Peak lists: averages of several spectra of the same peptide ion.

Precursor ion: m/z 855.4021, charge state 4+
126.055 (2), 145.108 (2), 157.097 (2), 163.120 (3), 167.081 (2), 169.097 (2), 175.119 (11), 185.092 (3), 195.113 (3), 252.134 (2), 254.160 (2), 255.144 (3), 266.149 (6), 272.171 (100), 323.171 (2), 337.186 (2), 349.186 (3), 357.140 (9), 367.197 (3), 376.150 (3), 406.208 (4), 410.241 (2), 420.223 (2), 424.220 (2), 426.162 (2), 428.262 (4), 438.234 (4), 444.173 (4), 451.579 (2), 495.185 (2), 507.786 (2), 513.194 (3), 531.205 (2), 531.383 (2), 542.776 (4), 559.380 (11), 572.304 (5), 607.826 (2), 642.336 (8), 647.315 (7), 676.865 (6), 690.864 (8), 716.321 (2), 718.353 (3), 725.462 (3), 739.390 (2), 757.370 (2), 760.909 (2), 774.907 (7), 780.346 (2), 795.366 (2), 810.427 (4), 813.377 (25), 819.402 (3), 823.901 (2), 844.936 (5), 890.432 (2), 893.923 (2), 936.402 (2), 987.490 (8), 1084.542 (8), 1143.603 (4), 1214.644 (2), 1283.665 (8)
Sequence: [iTRAQ4plex]-AAK[iTRAQ4plex]PC[Carbamidomethyl]PTEAS[Phospho]PPAASPSGDSSPPATAPYDPR (99%)
Modifications: an iTRAQ 4-plex tag on the N-terminus, an iTRAQ 4-plex tag on K3, carbamidomethylation on C5 and phosphorylation on S10
Formula: C138[13C]6H225N38[15N]2O52PS
Monoisotopic mass: 3417.5792 Da
Explained intensity: 76%
Backbone bonds with an ion: 13 of 30
Taxon: Mus musculus
Fragment ions: 145.108 is intact tag; 157.097 is SP-CO internal; 167.081 is SP-H2O internal; 169.097 is PA internal; 175.119 is y1; 185.092 is SP internal; 195.113 is PP internal; 254.160 is y2-H2O; 255.144 is y2-NH3; 266.149 is PPA internal; 272.171 is y2; 337.186 is PPAA internal; 357.140 is PSGD internal; 367.197 is PPAT internal; 376.150 is PYD internal; 424.220 is PPAAS internal; 438.234 is PPATA internal; 444.173 is PSGDS internal; 507.786 is b7++; 531.205 is PSGDSS internal; 531.383 is a3; 542.776 is y10++; 559.380 is b3; 572.304 is b8++; 607.826 is b9++; 642.336 is b10-H3PO4++; 647.315 is y5; 690.864 is b11-H3PO4++; 718.353 is y6; 739.390 is b12-H3PO4++; 774.907 is b13-H3PO4++; 810.427 is b14-H3PO4++; 819.402 is y7; 823.901 is b13++; 890.432 is y8; 893.923 is b15-H2O++; 987.490 is y9; 1084.542 is y10; 1143.603 is b8; 1214.644 is b9; 1283.665 is b10-H3PO4

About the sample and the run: The sample was prepared from Mus musculus. Fragmentation was carried out by HCD.